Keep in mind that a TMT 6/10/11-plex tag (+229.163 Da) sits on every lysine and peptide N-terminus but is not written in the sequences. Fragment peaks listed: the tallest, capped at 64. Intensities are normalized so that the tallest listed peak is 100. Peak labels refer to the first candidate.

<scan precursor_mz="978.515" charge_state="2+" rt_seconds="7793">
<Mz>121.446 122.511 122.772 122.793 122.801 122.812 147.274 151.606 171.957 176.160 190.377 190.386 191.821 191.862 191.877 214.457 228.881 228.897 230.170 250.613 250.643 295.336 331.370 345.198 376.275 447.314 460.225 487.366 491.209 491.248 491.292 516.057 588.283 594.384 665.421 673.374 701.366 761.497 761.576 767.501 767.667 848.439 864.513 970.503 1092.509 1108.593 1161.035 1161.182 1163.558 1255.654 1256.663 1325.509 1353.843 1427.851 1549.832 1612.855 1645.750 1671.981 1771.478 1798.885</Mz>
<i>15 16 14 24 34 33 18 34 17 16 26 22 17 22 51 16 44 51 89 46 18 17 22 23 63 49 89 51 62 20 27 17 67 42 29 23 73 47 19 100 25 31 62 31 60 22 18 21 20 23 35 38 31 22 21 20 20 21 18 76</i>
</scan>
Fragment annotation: 376.28 y1 | 447.31 y2 | 594.38 y3 | 665.42 y4 | 864.51 y6 | 1108.59 y8 | 1255.65 y9 | 345.20 b1 | 460.23 b2 | 588.28 b3 | 701.37 b4 | 848.44 b5 | 1092.51 b7 | 1163.56 b8 | 673.37 a4 | 230.17 cleaved tag | 1256.66 y9 isotope
Proposed peptides:
  DDQIFEDAQAFAK (very high)
Mods: only the fixed ones; Calculated mass: 1955.0042 Da; Bonds covered: 11 of 12; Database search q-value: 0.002; Measured neutral mass: 1955.015 Da; Termini: one end was not made by the enzyme; Order not fixed by the main ion series: E6-D7

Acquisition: Sampled organism(s): Lacticaseibacillus rhamnosus. Recorded for this sample: strain: BS-Pro-8 (KCTC 15876BP); material: bacterial vesicles (extracellular vesicles and cell-derived vesicles, pooled); method: TMT 6-plex, nano-LC C18, Orbitrap Exploris 480; tmt channels: extracellular vesicles and cell-derived vesicles. Digestion enzyme: trypsin. Precursors were fragmented using HCD.